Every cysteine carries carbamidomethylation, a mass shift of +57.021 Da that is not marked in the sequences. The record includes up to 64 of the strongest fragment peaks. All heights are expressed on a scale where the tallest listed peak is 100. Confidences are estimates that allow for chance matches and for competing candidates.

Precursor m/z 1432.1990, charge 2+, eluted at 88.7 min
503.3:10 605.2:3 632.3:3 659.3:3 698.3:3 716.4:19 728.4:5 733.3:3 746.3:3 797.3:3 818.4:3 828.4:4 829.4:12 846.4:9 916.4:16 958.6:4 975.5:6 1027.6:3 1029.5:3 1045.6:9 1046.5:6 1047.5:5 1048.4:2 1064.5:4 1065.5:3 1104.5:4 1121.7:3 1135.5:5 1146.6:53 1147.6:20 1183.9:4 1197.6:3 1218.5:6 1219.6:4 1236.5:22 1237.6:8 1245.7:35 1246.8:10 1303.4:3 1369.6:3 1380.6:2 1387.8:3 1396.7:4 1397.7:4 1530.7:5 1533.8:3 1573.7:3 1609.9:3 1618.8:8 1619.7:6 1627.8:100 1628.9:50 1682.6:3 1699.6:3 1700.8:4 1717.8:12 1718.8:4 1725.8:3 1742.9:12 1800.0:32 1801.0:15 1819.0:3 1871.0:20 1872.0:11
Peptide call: TPEYNQIFAGDPVWVTESLGGVGVDGR (confident)
PTMs: none
Formula: C128H191N33O42
Calculated mass: 2862.3824 Da
Precursor error: +0.4 ppm
Intensity explained: 86%
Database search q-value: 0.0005
Order taken from the database: T1-N5, V13-W14, S18-L19, G21-V22, G23-R27
Fragment annotation:
503.3 10 y(5)
605.2 3 b(5)
632.3 3 ?
659.3 3 y(7)
698.3 3 y(8)-H2O
716.4 19 y(8)
728.4 5 ?
733.3 3 b(6)
746.3 3 ?
797.3 3 ?
818.4 3 a(7)
828.4 4 b(7)-H2O
829.4 12 y(9) or b(7)-NH3
846.4 9 b(7)
916.4 16 y(10)
958.6 4 ?
975.5 6 b(8)-H2O
1027.6 3 y(11)-H2O
1029.5 3 ?
1045.6 9 y(11)
1046.5 6 ?
1047.5 5 ?
1048.4 2 ?
1064.5 4 b(9)
1065.5 3 b(9) iso1
1104.5 4 b(10)-NH3
1121.7 3 ?
1135.5 5 ?
1146.6 53 y(12)
1147.6 20 y(12) iso1
1183.9 4 ?
1197.6 3 ?
1218.5 6 b(11)-H2O
1219.6 4 ?
1236.5 22 b(11)
1237.6 8 b(11) iso1
1245.7 35 y(13)
1246.8 10 y(13) iso1
1303.4 3 ?
1369.6 3 ?
1380.6 2 ?
1387.8 3 ?
1396.7 4 ?
1397.7 4 ?
1530.7 5 y(15)
1533.8 3 ?
1573.7 3 ?
1609.9 3 y(16)-H2O
1618.8 8 b(14)
1619.7 6 b(14) iso1
1627.8 100 y(16)
1628.9 50 y(16) iso1
1682.6 3 ?
1699.6 3 ?
1700.8 4 b(15)-NH3
1717.8 12 b(15)
1718.8 4 b(15) iso1
1725.8 3 ?
1742.9 12 y(17)
1800.0 32 y(18)
1801.0 15 y(18) iso1
1819.0 3 ?
1871.0 20 y(19)
1872.0 11 y(19) iso1

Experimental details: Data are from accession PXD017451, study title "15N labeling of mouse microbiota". Sample details: organism: Mus musculus gut microbiota; material: stool; treatment: 15N-labelled diet; mixture: labelled sample plus unlabelled day 0 reference. Enzyme: trypsin. Setup: LTQ Orbitrap Elite, CID. The fragment scans are low resolution (about ±0.5 m/z).